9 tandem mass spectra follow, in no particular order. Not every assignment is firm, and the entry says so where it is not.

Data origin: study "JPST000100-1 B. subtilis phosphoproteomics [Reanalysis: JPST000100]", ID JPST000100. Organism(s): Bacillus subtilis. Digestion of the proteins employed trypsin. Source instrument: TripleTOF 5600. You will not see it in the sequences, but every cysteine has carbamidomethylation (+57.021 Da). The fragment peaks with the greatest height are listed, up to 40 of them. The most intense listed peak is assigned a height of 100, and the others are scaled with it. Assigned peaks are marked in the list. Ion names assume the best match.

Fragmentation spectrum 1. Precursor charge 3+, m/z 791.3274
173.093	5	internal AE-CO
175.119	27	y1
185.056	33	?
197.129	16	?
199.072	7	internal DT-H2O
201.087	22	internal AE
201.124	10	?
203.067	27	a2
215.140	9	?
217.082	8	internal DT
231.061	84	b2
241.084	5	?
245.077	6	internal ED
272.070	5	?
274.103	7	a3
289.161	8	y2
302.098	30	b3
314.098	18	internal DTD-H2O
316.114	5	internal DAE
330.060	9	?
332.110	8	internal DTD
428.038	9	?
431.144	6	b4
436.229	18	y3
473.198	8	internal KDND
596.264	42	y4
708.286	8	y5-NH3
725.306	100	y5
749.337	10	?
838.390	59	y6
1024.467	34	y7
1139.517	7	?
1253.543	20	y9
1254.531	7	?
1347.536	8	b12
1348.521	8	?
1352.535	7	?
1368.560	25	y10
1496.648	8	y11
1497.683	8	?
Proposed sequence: DDAEDTDIKDNDWIECFNR as its M+1 isotope
Estimated probability: 85%
Could also be: none
Chemical formula: C98H143N27O40S

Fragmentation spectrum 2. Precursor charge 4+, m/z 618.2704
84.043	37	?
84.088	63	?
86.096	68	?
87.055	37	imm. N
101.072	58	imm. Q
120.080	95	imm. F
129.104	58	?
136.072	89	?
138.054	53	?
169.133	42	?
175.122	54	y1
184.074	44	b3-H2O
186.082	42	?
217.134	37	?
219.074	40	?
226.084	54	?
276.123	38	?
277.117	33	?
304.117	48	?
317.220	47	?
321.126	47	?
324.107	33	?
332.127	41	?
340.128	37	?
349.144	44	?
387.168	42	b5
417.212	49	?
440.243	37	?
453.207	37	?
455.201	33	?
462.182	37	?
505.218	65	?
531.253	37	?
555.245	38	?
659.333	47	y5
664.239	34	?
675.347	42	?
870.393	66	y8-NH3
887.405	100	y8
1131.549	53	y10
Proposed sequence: SGGGQYFGGGQNDNPFGGNQNNQR
Estimated probability: 90%
Could also be: none
Chemical formula: C101H144N36O38

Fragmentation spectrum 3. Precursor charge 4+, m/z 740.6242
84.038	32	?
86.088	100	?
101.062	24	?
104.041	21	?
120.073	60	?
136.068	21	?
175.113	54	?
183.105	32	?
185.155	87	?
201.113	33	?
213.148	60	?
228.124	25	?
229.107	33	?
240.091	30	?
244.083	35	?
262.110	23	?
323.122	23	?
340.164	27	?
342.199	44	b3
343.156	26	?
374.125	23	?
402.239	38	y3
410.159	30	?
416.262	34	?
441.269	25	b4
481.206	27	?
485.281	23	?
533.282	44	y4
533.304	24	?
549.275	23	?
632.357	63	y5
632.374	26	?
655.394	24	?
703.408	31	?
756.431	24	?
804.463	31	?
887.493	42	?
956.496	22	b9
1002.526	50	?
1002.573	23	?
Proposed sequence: LVEVQQTSAMLTTFNEVDM[+15.9949]TAVMNLR as its M+2 isotope
Estimated probability: 50%
Could also be: LVEVQQTSAM[+15.9949]LTTFNEVDMTAVMNLR as its M+2 isotope [5%]
Same sequence; the site is what is uncertain.

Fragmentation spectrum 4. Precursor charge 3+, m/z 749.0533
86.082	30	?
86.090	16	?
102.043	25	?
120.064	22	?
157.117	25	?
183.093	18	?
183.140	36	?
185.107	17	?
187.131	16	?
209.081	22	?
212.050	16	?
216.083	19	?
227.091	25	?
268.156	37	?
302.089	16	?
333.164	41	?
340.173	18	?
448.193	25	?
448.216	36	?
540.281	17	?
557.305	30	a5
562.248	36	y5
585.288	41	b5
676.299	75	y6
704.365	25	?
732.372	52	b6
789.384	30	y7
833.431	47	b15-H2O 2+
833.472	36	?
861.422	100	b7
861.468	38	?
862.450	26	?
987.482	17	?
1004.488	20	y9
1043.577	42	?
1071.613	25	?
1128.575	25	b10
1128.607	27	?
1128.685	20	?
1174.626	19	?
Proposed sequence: AIRDEFEPIGLNTLNNN[+0.9840]GEK
Estimated probability: 75%
Could also be: AIRDEFEPIGLNTLNN[+0.9840]NGEK [10%]
Same sequence; the site is what is uncertain.

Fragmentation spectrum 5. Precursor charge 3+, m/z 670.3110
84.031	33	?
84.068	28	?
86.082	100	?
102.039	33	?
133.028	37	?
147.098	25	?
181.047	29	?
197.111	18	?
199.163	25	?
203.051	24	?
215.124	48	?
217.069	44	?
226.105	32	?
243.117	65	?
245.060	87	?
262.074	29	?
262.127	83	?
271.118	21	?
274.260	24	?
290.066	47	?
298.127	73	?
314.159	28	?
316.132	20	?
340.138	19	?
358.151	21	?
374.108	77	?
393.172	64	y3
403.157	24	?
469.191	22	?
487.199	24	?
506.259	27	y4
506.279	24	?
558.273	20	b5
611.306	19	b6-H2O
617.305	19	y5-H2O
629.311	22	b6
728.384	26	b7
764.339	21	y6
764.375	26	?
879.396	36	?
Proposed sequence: N[+0.9840]SLIEAVCELDEELMDK
Estimated probability: 65%
Could also be: none

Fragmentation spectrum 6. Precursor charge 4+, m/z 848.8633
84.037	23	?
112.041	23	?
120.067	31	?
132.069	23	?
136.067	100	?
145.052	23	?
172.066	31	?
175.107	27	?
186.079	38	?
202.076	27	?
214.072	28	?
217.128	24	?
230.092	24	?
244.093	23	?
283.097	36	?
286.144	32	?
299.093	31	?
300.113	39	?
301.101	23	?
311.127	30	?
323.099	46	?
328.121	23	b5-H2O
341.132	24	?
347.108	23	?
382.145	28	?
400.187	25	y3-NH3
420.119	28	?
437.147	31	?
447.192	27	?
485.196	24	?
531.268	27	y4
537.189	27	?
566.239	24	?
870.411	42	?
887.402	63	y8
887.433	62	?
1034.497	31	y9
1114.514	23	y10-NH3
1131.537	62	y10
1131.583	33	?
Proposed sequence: SGSGGYNEGNSGGGQYFGGGQNDNPFGGNQNNQR
Estimated probability: 60%
Could also be: none

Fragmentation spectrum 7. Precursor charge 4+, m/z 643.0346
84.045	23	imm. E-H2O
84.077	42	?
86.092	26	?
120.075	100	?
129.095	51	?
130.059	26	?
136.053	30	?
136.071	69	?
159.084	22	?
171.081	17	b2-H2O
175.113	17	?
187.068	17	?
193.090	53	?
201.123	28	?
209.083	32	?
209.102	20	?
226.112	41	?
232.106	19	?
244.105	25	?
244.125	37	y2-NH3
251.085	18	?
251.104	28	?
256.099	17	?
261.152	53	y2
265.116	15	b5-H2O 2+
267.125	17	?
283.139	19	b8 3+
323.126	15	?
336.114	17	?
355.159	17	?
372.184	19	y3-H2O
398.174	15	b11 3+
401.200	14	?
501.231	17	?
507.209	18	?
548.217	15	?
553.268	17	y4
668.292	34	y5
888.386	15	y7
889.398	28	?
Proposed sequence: TSKDDKDGTEN[+0.9840]GWFVGYDYENK
Estimated probability: 50%
Could also be: TSKDDKDGTENGWFVGYDYENK as its M+1 isotope [10%]
Deamidation and a 13C precursor both add about 1 Da.

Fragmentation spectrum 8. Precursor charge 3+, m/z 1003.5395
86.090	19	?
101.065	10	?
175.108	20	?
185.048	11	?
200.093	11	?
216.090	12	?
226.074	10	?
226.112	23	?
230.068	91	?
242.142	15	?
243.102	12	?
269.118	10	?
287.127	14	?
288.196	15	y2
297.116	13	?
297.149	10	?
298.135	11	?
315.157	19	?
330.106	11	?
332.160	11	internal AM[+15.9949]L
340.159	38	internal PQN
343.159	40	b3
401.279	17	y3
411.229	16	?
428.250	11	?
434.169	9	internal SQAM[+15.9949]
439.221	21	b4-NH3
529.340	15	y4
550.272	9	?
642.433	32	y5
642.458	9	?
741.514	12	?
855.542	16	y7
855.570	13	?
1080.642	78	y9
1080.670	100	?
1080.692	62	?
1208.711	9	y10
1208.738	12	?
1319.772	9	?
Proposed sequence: NN[+0.9840]ILSQASQAM[+15.9949]LAQANQQPQNVLQLLR
Estimated probability: 60%
Could also be: N[+0.9840]NILSQASQAM[+15.9949]LAQANQQPQNVLQLLR [25%]
Same sequence; the site is what is uncertain.

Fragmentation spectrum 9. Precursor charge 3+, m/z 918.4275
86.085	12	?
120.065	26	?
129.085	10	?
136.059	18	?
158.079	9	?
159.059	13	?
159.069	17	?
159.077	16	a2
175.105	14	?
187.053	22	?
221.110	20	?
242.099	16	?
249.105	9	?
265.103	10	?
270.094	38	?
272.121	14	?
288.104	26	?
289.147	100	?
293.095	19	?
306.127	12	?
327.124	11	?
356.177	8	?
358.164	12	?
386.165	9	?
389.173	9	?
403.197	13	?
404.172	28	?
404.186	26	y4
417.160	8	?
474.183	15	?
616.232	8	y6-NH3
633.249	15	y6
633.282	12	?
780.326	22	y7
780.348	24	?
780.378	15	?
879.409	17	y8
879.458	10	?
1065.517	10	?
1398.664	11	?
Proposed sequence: DATFGIYENTDKGEFWVFNDN[+0.9840]GGR
Estimated probability: 55%
Could also be: none